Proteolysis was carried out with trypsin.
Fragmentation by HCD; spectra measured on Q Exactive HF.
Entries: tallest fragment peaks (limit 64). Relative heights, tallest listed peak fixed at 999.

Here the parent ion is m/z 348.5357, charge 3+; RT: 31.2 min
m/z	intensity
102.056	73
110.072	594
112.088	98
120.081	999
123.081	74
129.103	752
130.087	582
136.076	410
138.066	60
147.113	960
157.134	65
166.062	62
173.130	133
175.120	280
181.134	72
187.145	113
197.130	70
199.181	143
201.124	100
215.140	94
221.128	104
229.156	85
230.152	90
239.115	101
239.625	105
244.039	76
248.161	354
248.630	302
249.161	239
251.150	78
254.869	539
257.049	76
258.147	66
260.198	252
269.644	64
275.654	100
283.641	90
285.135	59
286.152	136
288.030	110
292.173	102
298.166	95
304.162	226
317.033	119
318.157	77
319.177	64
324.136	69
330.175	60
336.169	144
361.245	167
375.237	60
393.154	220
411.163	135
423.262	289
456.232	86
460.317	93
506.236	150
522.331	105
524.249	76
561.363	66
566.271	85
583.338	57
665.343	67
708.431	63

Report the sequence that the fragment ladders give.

The precursor has m/z 348.5357 and charge 3+, which gives a neutral mass of 1042.585 Da.

Starting from water plus a proton (19.018), the y series reads from the C-terminus:
y1 147.113: +128.095 = K
y2 248.161: +101.048 = T
y3 361.245: +113.084 = L/I
y4 460.317: +99.072 = V
y5 561.363: +101.046 = T
y6 708.431: +147.068 = F
MH+ - last y ion: 335.16 = unidentified residues

The steps fix <335.16>FTVLTK, where a mass stands for residues that they leave open. L stands for leucine or isoleucine, which have the same mass.

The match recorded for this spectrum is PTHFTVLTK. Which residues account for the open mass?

PTH accounts for the 335.16 gap (calc. 335.159).
The whole peptide comes to 1042.581 Da, against 1042.585 measured.

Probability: 99%
Fragment matches: immonium H (110.072) | immonium F (120.081) | y1-H2O (129.103) | y1-NH3 (130.087) | y1 (147.113) | y2-H2O (230.152) | y2 (248.161) | b5-H2O(2+) (283.641) | b3-H2O (318.157) | b3 (336.169) | y3 (361.245) | y4 (460.317) | y5 (561.363) | b5-H2O (566.271) | b6-H2O (665.343) | y6 (708.431)